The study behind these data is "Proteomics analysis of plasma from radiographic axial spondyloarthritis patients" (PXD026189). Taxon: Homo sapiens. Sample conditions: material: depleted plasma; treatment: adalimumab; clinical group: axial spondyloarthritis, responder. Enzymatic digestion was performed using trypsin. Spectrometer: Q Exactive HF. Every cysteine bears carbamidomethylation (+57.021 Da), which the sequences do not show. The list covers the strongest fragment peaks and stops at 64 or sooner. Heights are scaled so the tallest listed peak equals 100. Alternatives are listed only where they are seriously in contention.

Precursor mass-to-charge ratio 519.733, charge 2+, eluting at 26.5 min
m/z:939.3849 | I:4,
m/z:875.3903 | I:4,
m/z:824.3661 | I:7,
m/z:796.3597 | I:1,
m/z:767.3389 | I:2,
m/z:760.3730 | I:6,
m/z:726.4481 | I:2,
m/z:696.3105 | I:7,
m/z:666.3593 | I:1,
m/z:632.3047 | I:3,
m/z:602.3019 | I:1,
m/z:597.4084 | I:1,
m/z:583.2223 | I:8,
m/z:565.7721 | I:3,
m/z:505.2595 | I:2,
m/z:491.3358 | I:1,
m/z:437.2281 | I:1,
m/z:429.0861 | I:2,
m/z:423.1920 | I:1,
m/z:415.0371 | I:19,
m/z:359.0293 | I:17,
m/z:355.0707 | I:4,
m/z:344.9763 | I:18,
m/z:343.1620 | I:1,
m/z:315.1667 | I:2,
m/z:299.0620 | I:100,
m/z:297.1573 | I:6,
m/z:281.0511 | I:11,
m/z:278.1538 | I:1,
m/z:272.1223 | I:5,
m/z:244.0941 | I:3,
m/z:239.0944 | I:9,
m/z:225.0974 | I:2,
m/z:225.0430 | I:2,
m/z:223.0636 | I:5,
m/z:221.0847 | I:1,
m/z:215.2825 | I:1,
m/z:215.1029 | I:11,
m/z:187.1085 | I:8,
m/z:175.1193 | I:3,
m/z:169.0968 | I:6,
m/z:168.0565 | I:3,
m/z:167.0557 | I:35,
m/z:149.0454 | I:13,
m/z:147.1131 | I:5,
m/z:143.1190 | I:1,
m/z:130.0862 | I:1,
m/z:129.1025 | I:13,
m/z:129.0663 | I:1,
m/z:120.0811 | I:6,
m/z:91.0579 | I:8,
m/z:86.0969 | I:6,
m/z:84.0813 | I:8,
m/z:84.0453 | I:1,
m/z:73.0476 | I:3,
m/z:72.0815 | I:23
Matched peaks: {"72.0815": "imm V", "84.0453": "imm E-H2O", "84.0813": "imm K-NH3", "86.0969": "imm L/I", "129.1025": "y1-H2O", "130.0862": "y1-NH3", "147.1131": "y1", "187.1085": "a2", "215.1029": "b2", "244.0941": "DGA internal", "272.1223": "b3", "315.1667": "a4", "343.1620": "b4", "423.1920": "y3", "583.2223": "y4", "632.3047": "y5-CH4SO", "696.3105": "y5", "767.3389": "y6", "824.3661": "y7", "875.3903": "y8-CH4SO", "939.3849": "y8"}
Top hit: VDGALCM(ox)EK
Estimated probability: 99%
Competing matches: none found
Formula: C41H71N11O16S2
Explained intensity: 30%
Backbone bonds with an ion: 7 of 8
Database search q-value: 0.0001
Source protein: Hemopexin (HPX, P02790)
Precursor neutral mass: 1037.451 Da